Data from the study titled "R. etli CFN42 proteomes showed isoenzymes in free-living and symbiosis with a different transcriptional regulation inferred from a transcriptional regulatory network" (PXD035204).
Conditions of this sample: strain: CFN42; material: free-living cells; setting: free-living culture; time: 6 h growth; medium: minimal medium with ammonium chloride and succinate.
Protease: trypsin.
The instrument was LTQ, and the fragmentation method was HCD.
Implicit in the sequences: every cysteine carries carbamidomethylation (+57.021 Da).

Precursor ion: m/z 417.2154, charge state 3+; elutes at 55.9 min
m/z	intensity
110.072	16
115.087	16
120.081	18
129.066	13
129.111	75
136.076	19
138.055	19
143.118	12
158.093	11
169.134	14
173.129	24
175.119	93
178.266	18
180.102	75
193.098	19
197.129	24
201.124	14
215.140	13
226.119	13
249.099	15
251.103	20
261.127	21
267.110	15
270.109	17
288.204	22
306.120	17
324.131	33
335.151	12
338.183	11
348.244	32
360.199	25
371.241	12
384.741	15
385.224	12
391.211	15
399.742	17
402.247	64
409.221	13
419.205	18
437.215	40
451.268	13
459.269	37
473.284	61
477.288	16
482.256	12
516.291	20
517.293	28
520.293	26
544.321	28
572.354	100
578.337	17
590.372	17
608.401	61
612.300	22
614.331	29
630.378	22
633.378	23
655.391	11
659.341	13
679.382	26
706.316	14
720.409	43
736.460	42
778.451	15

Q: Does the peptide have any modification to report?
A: No, none.

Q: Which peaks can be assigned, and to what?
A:
175.119	y1+ +R
288.204	y2+ +L
402.247	y3+ +N
473.284	y4+ +A
544.321	y5+ +A
267.110	b2+ +EH
324.131	b3+ +G
437.215	b4+ +L
706.316	b7+ +PGD
158.093	y1-NH3+
385.224	y3-NH3+
249.099	b2-H2O+
306.120	b3-H2O+
419.205	b4-H2O+
409.221	a4+
270.109	internal PGD
110.072	immonium H

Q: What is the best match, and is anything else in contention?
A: EHGLPGDAANLR
Assignment confidence: high

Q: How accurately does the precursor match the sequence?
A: Error in ppm: +2.6 (calculated m/z 417.2143).

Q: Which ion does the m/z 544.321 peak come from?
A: The annotation at m/z 544.321 is y5+, which stands for the last 5 residues (AANLR), charge 1+.

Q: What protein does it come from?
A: Carbamoyl phosphate synthase large chain (carB, Q2K603), residues 534 to 545.